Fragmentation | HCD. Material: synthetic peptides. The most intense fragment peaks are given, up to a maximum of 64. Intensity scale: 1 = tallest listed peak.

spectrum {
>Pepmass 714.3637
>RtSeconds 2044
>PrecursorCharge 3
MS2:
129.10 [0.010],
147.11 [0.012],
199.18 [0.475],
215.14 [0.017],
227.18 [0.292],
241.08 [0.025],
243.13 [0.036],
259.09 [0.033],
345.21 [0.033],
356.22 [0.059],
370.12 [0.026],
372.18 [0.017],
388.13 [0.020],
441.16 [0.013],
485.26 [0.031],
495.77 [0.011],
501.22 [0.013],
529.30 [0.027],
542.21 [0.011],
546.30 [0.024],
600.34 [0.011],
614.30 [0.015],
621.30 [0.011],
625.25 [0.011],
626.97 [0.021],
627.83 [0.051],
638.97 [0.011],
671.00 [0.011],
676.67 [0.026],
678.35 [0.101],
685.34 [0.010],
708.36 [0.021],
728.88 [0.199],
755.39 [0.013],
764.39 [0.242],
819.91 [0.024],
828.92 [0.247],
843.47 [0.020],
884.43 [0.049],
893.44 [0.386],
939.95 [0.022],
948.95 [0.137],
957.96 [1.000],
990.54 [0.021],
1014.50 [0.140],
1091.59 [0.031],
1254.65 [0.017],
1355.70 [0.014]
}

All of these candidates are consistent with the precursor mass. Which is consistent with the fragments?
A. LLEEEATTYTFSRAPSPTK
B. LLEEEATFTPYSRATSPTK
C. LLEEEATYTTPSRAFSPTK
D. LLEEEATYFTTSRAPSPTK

Choose A, LLEEEATTYTFSRAPSPTK.

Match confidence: 0.99
Interpreted peaks: 129.10 = y1-H2O, 147.11 = y1, 199.18 = a2, 215.14 = internal LE-CO, 227.18 = b2, 241.08 = internal EE-H2O, 243.13 = internal LE, 259.09 = internal EE, 345.21 = y3, 356.22 = b3, 370.12 = internal EEE-H2O, 372.18 = internal LEE, 388.13 = internal EEE, 485.26 = b4, 495.77 = y9^2+, 501.22 = internal LEEE, 529.30 = y5, 546.30 = y10^2+, 600.34 = y6, 614.30 = b5, 627.83 = y11^2+, 638.97 = y17^3+, 676.67 = y18^3+, 678.35 = y12^2+, 685.34 = b6, 708.36 = precursor-H2O^3+, 728.88 = y13^2+, 755.39 = y14-H2O^2+, 764.39 = y14^2+, 819.91 = y15-H2O^2+, 828.92 = y15^2+, 843.47 = y8, 884.43 = y16-H2O^2+, 893.44 = y16^2+, 948.95 = y17-H2O^2+, 957.96 = y17^2+, 990.54 = y9, 1014.50 = y18^2+, 1091.59 = y10, 1254.65 = y11, 1355.70 = y12